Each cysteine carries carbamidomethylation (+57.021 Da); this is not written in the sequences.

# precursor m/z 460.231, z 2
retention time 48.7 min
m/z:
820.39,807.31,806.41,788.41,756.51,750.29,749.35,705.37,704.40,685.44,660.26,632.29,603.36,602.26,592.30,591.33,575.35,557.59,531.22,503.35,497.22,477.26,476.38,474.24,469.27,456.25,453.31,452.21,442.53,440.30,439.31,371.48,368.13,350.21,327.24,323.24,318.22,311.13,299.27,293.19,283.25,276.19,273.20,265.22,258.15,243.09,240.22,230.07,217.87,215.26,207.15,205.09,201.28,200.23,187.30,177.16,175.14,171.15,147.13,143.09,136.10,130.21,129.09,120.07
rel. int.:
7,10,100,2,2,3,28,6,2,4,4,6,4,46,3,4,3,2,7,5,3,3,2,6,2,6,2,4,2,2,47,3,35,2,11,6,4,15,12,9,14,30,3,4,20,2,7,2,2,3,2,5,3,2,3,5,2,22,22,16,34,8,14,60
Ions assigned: {"y1": 147.13, "y2": 276.19, "y3": 439.31, "y4": 602.26, "y5": 749.35, "y6": 806.41, "b2": 171.15, "b3": 318.22, "y1-H2O": 129.09, "y2-H2O": 258.15, "y6-H2O": 788.41, "a2": 143.09, "Imm-F": 120.07, "Imm-Y": 136.10, "y3 13C": 440.30, "y4 13C": 603.36, "y5 13C": 750.29, "y6 13C": 807.31}
Proposed peptides:
- LGFYYEK (confidence 0.99)
Modifications: none
Molecular formula: C46H62N8O12
Calculated mass: 918.4487 Da
Bond coverage: 6 of 6
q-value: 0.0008
Order not shown by the fragments: none

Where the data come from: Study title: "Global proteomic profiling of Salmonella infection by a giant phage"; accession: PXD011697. Experimental condition: organism: Salmonella enterica serovar Typhimurium; material: cells; medium: M9CA medium with glucose. Peptides were generated by digestion with trypsin. MS used: Orbitrap Fusion Lumos. Fragment m/z values are accurate only to about 0.5.